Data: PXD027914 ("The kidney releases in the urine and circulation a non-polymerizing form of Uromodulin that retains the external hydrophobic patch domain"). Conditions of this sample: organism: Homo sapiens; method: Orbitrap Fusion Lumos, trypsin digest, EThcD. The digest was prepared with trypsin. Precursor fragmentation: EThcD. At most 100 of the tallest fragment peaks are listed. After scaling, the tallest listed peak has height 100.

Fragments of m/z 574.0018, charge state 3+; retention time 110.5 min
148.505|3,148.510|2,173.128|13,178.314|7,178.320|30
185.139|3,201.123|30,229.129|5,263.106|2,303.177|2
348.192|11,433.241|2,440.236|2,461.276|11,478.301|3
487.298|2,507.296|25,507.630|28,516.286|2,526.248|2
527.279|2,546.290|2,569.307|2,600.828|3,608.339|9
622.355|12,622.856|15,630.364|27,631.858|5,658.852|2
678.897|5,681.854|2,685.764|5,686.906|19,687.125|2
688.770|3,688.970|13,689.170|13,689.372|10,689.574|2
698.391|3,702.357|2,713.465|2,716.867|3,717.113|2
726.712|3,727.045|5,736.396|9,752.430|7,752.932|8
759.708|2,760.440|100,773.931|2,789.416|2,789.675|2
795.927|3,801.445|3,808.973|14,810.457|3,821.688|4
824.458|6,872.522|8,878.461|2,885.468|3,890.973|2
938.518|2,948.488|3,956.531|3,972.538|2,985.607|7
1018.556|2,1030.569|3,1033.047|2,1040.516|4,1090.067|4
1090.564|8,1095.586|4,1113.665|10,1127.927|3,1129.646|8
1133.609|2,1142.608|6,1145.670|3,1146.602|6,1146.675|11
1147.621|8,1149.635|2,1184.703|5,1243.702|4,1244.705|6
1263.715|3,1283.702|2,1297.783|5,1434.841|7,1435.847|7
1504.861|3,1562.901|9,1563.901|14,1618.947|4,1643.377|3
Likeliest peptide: SIFILPPSLQALHQR (secure)
Mods: none
Explained intensity: 59%
Backbone bonds with an ion: 11 of 14
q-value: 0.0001
Order taken from the database: L5-S8
Matched peaks: y2 303.177, y3 440.236, y11++ 630.364, y12++ 686.906, y13++ 760.440, y13+++ 507.296, z5 608.339, z6 736.396, z11 1243.702, z11++ 622.355, z12++ 678.897, z14++ 808.973, b2 201.123, b3 348.192, b4 461.276, c4 478.301, c8 872.522, c9 985.607, c10 1113.665, c11 1184.703, c12 1297.783, c13 1434.841, c14 1562.901, y9-H2O++ 516.286, z11+H 1244.705, z13+H 1504.861, a2 173.128, y13+++ 13C 507.630, z11++ 13C 622.856, c13 13C 1435.847, c14 13C 1563.901